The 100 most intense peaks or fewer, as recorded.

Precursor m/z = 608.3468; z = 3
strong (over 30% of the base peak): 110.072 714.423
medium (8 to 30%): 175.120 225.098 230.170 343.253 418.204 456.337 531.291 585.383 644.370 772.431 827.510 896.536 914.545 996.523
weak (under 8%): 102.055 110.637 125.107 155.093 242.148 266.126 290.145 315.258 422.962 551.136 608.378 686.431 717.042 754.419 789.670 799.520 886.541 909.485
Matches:
1. (tmt)-LLEELSHQLLQDR, probability 99%
Modifications: a TMT 6/10/11-plex tag on the N-terminus
Precursor error: +1.9 ppm
Backbone bonds with an ion: 12 of 12
Source protein: Inhibitor of nuclear factor kappa-B kinase subunit epsilon (IKBKE, Q14164)
Position in protein: 645-657
Neutral mass: 1822.019 Da
Stretches of unproven order: none
Interpreted peaks: 102.055: immonium E, 110.072: immonium H, 175.120: y(1), 225.098: int SH, 230.170: cleaved tag, 242.148: int QL, 266.126: int HQ, 290.145: y(2), 315.258: a(1), 343.253: b(1), 418.204: y(3), 456.337: b(2), 531.291: y(4), 585.383: b(3), 644.370: y(5), 686.431: a(4), 714.423: b(4), 754.419: y(6)-H2O, 772.431: y(6), 827.510: b(5), 886.541: a(6), 896.536: b(6)-H2O, 909.485: y(7), 914.545: b(6), 996.523: y(8)

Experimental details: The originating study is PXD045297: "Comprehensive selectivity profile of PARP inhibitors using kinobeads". organism=Homo sapiens. Conditions of this sample: material: lysate mix of HEK293, K-562, HepG2 cells and placenta; method: kinobeads pull-down, TMT labelled. The digest was prepared with trypsin.